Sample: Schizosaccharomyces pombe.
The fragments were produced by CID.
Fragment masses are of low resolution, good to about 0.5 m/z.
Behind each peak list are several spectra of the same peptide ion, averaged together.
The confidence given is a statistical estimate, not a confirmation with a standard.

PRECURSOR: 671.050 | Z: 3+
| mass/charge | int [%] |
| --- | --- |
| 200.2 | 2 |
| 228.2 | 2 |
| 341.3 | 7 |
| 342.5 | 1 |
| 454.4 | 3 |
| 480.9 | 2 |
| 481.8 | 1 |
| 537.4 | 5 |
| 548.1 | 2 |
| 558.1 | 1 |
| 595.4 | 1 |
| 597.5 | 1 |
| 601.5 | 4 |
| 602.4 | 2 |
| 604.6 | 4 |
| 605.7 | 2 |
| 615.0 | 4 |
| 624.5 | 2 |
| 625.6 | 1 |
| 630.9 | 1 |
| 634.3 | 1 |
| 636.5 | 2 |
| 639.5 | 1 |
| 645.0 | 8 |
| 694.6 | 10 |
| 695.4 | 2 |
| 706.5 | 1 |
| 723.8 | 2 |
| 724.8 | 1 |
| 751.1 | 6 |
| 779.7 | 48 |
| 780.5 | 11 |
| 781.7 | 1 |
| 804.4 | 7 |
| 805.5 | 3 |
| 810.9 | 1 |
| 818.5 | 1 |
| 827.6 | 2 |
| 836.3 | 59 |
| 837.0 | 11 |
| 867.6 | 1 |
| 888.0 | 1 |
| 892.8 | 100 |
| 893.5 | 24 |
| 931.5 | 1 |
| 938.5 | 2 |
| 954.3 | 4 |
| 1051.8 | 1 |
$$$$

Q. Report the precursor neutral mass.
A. 2010.128 Da, calculated as (m/z − 1.00728) × 3.

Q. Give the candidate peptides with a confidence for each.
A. NIILGIVSQLRPNMDLSK - 99%

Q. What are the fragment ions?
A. b_2 228.2; b_3 341.3; b_4 454.4; y_8^2+ 480.9; y_9^2+ 537.4; y_10^2+ 601.5; b_11^2+ 604.6; b_6 624.5; y_11^2+ 645.0; y_12^2+ 694.6; y_13^2+ 751.1; y_14^2+ 779.7; y_7 804.4; y_7 isotope 805.5; y_15^2+ 836.3; y_16^2+ 892.8; b_9 938.5

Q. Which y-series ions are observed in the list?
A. y7, y8, y9, y10, y11, y12, y13, y14, y15 and y16.

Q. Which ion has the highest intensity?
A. The peak at m/z 892.8 comes from y_16^2+, that is, the last 16 residues (ILGIVSQLRPNMDLSK), charge 2+.